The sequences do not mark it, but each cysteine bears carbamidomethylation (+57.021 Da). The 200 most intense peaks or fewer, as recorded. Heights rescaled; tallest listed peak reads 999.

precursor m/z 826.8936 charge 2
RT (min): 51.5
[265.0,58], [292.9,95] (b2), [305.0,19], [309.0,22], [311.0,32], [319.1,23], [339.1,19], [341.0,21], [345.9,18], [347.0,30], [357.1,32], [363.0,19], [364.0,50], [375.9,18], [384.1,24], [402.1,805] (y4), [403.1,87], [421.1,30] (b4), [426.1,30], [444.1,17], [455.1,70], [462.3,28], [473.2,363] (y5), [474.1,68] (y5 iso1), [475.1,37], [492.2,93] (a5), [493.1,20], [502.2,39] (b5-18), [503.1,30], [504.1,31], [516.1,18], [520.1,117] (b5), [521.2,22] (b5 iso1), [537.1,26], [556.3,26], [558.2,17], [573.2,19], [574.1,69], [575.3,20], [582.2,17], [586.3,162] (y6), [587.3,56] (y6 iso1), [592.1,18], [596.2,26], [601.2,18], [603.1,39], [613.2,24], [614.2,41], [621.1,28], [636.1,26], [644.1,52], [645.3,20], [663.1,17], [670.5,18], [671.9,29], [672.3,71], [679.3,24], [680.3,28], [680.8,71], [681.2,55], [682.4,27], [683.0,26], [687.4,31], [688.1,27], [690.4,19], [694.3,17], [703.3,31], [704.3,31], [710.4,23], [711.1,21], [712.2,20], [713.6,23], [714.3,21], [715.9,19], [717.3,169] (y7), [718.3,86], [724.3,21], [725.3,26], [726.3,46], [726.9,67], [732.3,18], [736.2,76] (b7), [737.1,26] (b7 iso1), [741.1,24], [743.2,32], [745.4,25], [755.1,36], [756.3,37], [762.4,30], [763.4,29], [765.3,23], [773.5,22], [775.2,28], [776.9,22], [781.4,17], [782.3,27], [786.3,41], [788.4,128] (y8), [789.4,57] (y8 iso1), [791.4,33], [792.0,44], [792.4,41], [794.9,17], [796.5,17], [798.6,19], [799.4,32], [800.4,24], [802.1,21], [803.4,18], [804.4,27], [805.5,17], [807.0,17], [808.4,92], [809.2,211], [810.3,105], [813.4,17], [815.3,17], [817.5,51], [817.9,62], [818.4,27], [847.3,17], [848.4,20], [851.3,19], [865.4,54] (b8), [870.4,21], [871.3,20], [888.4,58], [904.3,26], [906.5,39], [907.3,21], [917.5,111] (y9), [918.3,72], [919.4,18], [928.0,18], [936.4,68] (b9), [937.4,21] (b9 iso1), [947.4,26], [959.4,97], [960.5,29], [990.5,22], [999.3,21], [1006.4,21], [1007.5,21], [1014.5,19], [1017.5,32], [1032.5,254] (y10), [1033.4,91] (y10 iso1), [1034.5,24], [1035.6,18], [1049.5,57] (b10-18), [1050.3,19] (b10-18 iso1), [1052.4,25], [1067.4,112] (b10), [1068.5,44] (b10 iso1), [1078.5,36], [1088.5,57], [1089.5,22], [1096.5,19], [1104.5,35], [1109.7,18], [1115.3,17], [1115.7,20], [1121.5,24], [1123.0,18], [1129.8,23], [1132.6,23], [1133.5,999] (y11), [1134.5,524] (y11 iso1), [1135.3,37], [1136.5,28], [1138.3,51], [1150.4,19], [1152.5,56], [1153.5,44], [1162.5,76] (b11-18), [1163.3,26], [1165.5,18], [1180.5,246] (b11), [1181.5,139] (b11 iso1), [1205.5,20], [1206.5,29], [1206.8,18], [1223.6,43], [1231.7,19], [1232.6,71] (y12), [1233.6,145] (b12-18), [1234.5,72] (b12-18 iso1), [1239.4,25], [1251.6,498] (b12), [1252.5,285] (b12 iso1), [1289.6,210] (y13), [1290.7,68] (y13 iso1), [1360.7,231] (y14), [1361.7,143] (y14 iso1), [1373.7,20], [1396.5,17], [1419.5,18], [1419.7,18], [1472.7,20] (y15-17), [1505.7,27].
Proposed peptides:
- YEAGVTDEAMLAPASK, very high
Mods: none
Mass error: -2.2 ppm
Bonds covered: 11 of 15
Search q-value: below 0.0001
Neutral mass: 1651.773 Da

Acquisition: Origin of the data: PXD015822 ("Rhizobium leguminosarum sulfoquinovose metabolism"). Derived from Rhizobium cf. leguminosarum. Conditions of this sample: material: whole cell lysate; treatment: sulfoquinovose. The proteins had been digested by trypsin. The instrument in this experiment was LTQ Orbitrap Elite; ions were fragmented by CID. Fragment m/z values are accurate only to about 0.5.